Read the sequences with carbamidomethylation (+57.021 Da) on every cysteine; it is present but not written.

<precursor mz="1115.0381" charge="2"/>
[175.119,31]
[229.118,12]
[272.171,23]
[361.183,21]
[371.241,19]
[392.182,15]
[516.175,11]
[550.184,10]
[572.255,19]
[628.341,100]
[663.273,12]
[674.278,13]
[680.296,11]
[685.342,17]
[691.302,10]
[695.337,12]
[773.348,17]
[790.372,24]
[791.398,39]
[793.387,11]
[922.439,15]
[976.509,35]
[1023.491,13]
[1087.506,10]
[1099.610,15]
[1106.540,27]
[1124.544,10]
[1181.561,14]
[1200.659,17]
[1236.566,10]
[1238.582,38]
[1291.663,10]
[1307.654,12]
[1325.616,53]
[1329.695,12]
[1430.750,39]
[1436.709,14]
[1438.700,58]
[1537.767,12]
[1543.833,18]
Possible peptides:
1. DLYANNVLSGGTTMYPGIADR isolated at M+1	fairly high
Formula: C96H150N26O33S
Calculated monoisotopic mass: 2227.0579 Da
Intensity explained: 59%
Bond coverage: 14 of 20
Neutral mass: 2228.062 Da (M+1 peak)
Residues whose order the peaks leave open: D1-L2, A4-N6, P16-I18, A19-D20
Matched peaks:
175.119	y1+ +R
361.183	y3+ +AD
628.341	y6+ +PGI
791.398	y7+ +Y
922.439	y8+ +M
1023.491	y9+ +T
1124.544	y10+ +T
1181.561	y11+ +G
1238.582	y12+ +G
1325.616	y13+ +S
1438.700	y14+ +L
1537.767	y15+ +V
229.118	b2+ +DL
392.182	b3+ +Y
691.302	b6+ +ANN
790.372	b7+ +V
674.278	b6-NH3+
773.348	b7-NH3+
1087.506	b11-NH3+

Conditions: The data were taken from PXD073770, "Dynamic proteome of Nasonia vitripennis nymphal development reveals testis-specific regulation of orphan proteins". In terms of species, the sample is from Nasonia vitripennis. Enzyme: trypsin. Mass spectrometer: Q Exactive HF.